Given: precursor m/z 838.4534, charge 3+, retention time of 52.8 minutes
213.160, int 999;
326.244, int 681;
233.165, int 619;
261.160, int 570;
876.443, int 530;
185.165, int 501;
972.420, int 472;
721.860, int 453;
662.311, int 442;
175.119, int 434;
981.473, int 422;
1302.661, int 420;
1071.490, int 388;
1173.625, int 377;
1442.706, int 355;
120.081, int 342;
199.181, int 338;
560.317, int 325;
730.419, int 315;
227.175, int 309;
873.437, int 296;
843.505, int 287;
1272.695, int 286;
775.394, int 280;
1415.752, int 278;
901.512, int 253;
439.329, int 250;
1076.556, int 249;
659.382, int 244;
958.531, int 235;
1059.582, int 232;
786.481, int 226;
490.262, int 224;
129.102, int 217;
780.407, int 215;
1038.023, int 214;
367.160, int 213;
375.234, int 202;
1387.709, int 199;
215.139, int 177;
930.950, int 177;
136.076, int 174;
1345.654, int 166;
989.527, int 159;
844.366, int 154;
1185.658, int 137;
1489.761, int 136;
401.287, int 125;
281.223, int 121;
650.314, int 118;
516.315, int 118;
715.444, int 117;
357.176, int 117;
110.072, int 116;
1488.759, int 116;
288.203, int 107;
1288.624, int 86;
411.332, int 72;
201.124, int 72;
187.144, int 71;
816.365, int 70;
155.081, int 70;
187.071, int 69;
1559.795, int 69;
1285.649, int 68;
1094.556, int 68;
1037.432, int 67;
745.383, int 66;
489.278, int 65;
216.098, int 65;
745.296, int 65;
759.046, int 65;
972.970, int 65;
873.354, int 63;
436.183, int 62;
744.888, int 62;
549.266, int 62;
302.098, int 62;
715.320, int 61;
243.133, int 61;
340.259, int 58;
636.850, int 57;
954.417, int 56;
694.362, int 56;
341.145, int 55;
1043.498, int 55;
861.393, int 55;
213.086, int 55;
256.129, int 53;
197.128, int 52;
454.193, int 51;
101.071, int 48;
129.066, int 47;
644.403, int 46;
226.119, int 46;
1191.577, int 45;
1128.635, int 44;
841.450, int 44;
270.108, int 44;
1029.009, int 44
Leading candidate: VLIIITDGEATDSGNIDAAKDIIR - near certain, 99%
Formula: C108H185N29O39
Precursor error: -0.0 ppm
Backbone bonds with an ion: 20 of 23
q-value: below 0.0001
Protein: Integrin alpha-L (ITGAL, P20701)
Stretches of unproven order: V1-L2, G8-E9, N15-I16
Matched peaks:
213.160 → b2
326.244 → b3
185.165 → a2
175.119 → y1
981.473 → y19++
873.437 → y17++
1272.695 → y12
901.512 → y8
439.329 → b4
786.481 → y7
780.407 → y15++
1038.023 → y20++
1387.709 → y13
930.950 → y18++
1185.658 → y11
1489.761 → y14 iso1
401.287 → y3
516.315 → y4
715.444 → y6
1488.759 → y14
288.203 → y2
411.332 → a4
1559.795 → y15
1094.556 → y21++
745.383 → y14++ iso1
972.970 → y19-NH3++
744.888 → y14++
302.098 → DGE internal
340.259 → LII internal
636.850 → y12++
694.362 → y13++
644.403 → y5
1128.635 → y10
1029.009 → y20-H2O++
Another precursor seems to contribute: VPFC(+57.02)GPGEQVPGPDSLTLGDDSIR/3 at m/z 838.40, with b2 197.128, y3 375.234, y4 490.262, y6 662.311, b7 715.320, y7 775.394, b8 844.366, y8 876.443, b9 972.420, y9 989.527, b10 1071.490, y10 1076.556, y11 1191.577, y13 1345.654, y14 1442.706

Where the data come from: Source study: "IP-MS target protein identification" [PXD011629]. Monoclonal antibodies were used to immunoprecipitate their target proteins from cell culture extracts, maize or zebrafish tissue lysates. The specific bands, identified by comparison with a negative antibody control on SDS-PAGE and Western blot, were excised and analysed by LC-MS/MS to identify the antigen. The sample: material: SDS-PAGE gel band of immunoprecipitate; treatment: immunoprecipitation with monoclonal antibody; extract: antibody pull-down, in-gel digest. Digested with trypsin. These are HCD spectra.